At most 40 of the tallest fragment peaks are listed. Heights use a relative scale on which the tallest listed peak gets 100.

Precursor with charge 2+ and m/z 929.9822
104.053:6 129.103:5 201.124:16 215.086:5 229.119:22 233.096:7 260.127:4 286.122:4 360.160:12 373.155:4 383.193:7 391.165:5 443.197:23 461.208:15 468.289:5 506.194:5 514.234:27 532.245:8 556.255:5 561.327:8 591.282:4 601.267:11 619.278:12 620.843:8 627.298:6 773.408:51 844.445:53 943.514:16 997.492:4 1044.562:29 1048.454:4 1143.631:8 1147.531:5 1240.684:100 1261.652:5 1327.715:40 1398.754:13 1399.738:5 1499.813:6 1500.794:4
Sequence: DIMTASPVTVAPDTEIAK
Confidence: firm
Modifications: none; Chemical formula: C80H135N19O29S; Matched intensity: 91%; Bonds covered: 11 of 17; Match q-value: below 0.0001; Taxon: Nitratidesulfovibrio vulgaris; Stretches of unproven order: D1-I2, P12-D13, T14-K18
Fragment annotation: y12 1240.684, y8 844.445, y7 773.408, y13 1327.715, y10 1044.562, b5-H2O 514.234, b4-H2O 443.197, b2 229.119, y9 943.514, a2 201.124, b4 461.208, y14 1398.754, b3 360.160, b6 619.278, b6-H2O 601.267, y5 561.327, y12^2+ 620.843, b5 532.245, y11 1143.631, int(VAPD) 383.193, int(MT) 233.096, y15 1499.813, imm M 104.053, int(PDTEIA) 627.298, y1-H2O 129.103, int(MTAS) 391.165, int(MT-H2O) 215.086, int(TAS) 260.127, a6 591.282

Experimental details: The study's record names Nitratidesulfovibrio vulgaris str. Hildenborough and Methanococcus maripaludis S2. Conditions of this sample: material: whole cells; medium: CCMA medium, anaerobic, 37 °C; time: stationary phase. Protein digestion was performed with trypsin. Peptides were fragmented with HCD and the spectra were recorded on Orbitrap Exploris 480.